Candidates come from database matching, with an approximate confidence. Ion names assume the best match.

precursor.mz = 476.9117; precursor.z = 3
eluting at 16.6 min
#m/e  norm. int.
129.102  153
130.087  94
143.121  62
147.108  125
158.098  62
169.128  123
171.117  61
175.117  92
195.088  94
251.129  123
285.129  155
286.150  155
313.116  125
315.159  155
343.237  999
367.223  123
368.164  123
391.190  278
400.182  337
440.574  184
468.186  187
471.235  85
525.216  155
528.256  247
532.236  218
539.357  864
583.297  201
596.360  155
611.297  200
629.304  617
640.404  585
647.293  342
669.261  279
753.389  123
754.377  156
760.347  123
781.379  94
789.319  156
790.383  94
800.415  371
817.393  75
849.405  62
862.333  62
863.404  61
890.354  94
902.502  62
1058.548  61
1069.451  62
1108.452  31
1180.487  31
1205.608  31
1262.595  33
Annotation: 147.108 y1 +K, 343.237 y3 +PV, 539.357 y5 +PV, 640.404 y6 +T, 800.415 y7 +C[Carbamidomethyl], 400.182 b3 +QRD, 528.256 b4 +Q, 629.304 b5 +T, 315.159 b5^2, 789.319 b6 +C[Carbamidomethyl], 890.354 b7 +T, 129.102 y1-H2O, 130.087 y1-NH3, 611.297 b5-H2O, 1069.451 b9-NH3, 583.297 b10-H2O^2, 471.235 precursor-NH3^3
Shortlist:
1. QRDQTC[Carbamidomethyl]TPVPVK [0.99]
Modified residues: carbamidomethylation on C6; Intensity explained: 56%

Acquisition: enzyme=trypsin.